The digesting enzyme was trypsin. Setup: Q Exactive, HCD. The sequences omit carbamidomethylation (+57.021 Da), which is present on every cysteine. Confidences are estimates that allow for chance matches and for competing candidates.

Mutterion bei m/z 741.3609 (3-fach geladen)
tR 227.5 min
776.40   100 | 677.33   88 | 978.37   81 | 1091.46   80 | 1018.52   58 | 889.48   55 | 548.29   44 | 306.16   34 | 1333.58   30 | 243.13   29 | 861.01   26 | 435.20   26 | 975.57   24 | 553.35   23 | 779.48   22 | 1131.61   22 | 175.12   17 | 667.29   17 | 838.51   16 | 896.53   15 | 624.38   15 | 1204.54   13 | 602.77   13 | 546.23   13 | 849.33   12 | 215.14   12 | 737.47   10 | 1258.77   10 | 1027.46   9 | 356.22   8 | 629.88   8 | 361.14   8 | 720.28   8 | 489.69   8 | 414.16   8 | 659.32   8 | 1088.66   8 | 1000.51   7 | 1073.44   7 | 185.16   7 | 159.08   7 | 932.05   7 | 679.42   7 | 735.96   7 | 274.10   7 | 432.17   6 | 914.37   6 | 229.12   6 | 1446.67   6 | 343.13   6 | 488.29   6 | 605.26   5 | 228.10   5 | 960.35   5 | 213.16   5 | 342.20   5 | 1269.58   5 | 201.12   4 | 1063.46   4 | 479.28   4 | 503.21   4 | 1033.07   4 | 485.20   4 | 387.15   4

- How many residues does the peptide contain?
  Its length is 18 residues.

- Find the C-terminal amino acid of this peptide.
  Arginine, i.e. R.

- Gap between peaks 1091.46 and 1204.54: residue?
  The separation is 113.08, consistent with leucine or isoleucine (L/I) at residue mass 113.08.

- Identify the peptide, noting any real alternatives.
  {"KDM(+15.99)VDDEEILELVELEMR": "99%"}

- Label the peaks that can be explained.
  y1 (175.12), int LV-CO (185.16), int VE-CO (201.12), int LV (213.16), int EI-CO (215.14), int VE (229.12), int EI (243.13), y2 (306.16), int ELV (342.20), int EIL (356.22), y3 (435.20), b8++ (489.69), b9++ (546.23), y4 (548.29), b10++ (602.77), b5 (605.26), y5-H2O (659.32), b11++ (667.29), y5 (677.33), b6 (720.28), y6 (776.40), b7 (849.33), y7 (889.48), b8-CH4SO (914.37), b8-H2O (960.35), b8 (978.37), y8-H2O (1000.51), y8 (1018.52), b9-CH4SO (1027.46), a9 (1063.46), b9-H2O (1073.44), b9 (1091.46), y9 (1131.61), b10 (1204.54), b11-CH4SO (1269.58), b11 (1333.58), b12 (1446.67)

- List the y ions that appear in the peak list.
  y1, y2, y3, y4, y5, y6, y7, y8 and y9.